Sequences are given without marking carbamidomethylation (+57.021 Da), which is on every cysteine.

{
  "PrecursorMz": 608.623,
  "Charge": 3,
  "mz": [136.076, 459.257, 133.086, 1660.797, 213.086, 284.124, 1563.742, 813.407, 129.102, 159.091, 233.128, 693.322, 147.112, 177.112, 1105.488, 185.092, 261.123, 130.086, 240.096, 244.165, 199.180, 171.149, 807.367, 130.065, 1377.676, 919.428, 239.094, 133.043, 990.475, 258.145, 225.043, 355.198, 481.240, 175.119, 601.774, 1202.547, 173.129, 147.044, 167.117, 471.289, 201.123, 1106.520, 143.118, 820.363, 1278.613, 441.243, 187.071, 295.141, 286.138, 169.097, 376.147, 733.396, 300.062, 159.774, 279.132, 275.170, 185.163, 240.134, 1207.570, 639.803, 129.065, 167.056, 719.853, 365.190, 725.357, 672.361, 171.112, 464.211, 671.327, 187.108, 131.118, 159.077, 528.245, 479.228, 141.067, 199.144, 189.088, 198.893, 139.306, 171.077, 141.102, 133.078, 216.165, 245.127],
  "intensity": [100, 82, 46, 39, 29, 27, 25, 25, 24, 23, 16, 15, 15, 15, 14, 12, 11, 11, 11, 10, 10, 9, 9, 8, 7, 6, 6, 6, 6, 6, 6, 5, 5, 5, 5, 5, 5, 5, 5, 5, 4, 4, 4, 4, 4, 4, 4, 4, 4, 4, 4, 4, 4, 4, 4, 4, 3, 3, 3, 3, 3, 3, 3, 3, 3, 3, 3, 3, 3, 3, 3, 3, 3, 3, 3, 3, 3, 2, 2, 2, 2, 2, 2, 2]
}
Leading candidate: YPDAVATWLNPDPSQK with a sodium ion in place of a proton (+21.982 Da) (unlocalised)
Certainty: 90%
Precursor neutral mass: 1822.847 Da
What each peak is: 129.102 y1-H2O, 130.086 y1-NH3, 136.076 Y immonium, 143.118 AV-CO internal, 147.112 y1, 159.077 DA-CO internal, 159.091 W immonium, 171.112 AV internal, 185.092 PS internal, 187.071 DA internal, 213.086 PD internal, 233.128 a2, 258.145 y2-NH3, 261.123 b2, 275.170 y2, 284.124 PDA internal, 286.138 DAV internal, 376.147 b3, 441.243 y4-H2O, 459.257 y4, 528.245 b5-H2O, 639.803 y11++, 693.322 y6, 807.367 y7, 1106.520 y9, 1207.570 y10, 1278.613 y11, 1377.676 y12, 1563.742 y14, 1660.797 y15

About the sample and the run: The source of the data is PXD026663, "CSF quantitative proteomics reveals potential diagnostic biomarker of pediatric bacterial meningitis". Taxonomy: Homo sapiens. Recorded for this sample: material: cerebrospinal fluid. Digestion of the proteins employed trypsin. Spectrometer: Q Exactive. Note that fragments of known charge are reported as if singly charged.